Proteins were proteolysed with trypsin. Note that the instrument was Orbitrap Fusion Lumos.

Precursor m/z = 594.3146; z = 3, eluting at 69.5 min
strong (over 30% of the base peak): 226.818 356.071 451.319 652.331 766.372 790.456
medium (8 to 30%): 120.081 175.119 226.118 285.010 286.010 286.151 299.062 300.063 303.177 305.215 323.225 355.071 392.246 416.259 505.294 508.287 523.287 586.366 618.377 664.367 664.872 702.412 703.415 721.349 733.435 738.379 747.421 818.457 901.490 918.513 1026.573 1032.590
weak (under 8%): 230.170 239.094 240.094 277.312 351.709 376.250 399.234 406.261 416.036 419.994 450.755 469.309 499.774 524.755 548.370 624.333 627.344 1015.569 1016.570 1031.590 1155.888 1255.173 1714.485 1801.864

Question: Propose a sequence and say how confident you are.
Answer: [+304.2071]-SMENPQGFGLLQR (prob. 99%)

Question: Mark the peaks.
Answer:
immonium F 120.081
y1 175.119
internal-PQ 226.118
y2-NH3 286.151
y2 303.177
whole tag 305.215
b1 392.246
y3-NH3 399.234
y3 416.259
y9-NH3++ 499.774
y9++ 508.287
b2 523.287
y5 586.366
a3 624.333
b3 652.331
y6 733.435
a4 738.379
b4 766.372
y7 790.456
y8-NH3 901.490
y8 918.513
y9 1015.569
y9 13C 1016.570

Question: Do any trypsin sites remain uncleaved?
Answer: None present.

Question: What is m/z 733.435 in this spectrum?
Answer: It is y6 at m/z 733.435: the last 6 residues (FGLLQR), charge 1+.

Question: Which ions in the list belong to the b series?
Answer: b1, b2, b3 and b4.

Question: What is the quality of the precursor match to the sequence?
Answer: A theoretical m/z of 594.3160 puts the error at -2.4 ppm.